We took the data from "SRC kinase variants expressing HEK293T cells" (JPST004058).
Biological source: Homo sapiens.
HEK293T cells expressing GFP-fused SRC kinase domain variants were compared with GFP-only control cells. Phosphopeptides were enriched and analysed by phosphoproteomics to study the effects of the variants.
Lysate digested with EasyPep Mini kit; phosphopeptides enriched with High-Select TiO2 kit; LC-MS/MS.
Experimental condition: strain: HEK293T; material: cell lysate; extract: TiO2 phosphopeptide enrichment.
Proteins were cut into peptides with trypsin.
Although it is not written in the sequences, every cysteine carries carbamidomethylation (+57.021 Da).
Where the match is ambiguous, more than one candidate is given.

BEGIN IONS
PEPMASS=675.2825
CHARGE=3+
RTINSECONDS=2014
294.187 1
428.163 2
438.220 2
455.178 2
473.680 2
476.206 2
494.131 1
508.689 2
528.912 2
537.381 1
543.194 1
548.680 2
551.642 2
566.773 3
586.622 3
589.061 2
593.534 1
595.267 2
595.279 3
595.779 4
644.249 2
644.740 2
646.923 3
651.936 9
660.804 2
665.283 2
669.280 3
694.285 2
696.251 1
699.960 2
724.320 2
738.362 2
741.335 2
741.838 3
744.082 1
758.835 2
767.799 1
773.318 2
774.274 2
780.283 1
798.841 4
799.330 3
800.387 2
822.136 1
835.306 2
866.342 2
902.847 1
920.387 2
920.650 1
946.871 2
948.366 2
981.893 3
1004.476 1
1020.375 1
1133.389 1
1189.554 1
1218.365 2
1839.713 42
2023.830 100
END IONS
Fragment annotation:
294.19 y2+
738.36 y6+
438.22 y7++
1004.48 y8+
566.77 y9++
1189.55 y10+
595.28 y10++
741.34 y12++
798.84 y13++
1839.71 y14+
428.16 b3+
543.19 b4+
835.31 b6+
1020.38 b8+
669.28 precursor-H2O+++
741.84 y12++ isotope
Likeliest peptide: ALY(ph)DYEGQEHDELSFK
ID confidence: confident
Theoretical neutral mass: 2022.8248 Da
Cleavages seen: 9 of 15
Source protein: Protein kinase C and casein kinase substrate in neurons protein 2 (PACSIN2, Q9UNF0)
Position in protein: 433-448
Measured neutral mass: 2022.826 Da
Residues whose order the peaks leave open: A1-L2, Y5-E6, D11-S14, F15-K16